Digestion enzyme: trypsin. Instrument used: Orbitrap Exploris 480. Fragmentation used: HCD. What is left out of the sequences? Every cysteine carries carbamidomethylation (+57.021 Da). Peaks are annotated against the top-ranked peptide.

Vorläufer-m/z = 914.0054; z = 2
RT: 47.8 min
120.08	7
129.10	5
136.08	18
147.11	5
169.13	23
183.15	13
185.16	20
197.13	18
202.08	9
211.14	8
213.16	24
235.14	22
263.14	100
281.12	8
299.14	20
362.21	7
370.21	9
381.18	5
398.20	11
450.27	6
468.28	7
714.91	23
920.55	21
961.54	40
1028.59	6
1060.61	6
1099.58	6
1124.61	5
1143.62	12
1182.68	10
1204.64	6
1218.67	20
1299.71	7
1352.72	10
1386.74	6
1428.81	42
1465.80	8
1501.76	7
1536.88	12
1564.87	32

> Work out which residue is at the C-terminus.
F, phenylalanine.

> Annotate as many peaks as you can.
120.08 → F immonium
185.16 → a(2)
213.16 → b(2)
263.14 → y(2)
362.21 → y(3)
1028.59 → y(10)
1099.58 → b(11)
1143.62 → y(11)
1299.71 → y(13)
1386.74 → y(14)
1465.80 → b(15)
1501.76 → y(15)
1536.88 → a(16)
1564.87 → b(16)

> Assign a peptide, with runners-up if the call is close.
#1 IVIDSGVDSGRPIGVVPF | 0.99

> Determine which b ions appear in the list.
b2, b11, b15 and b16.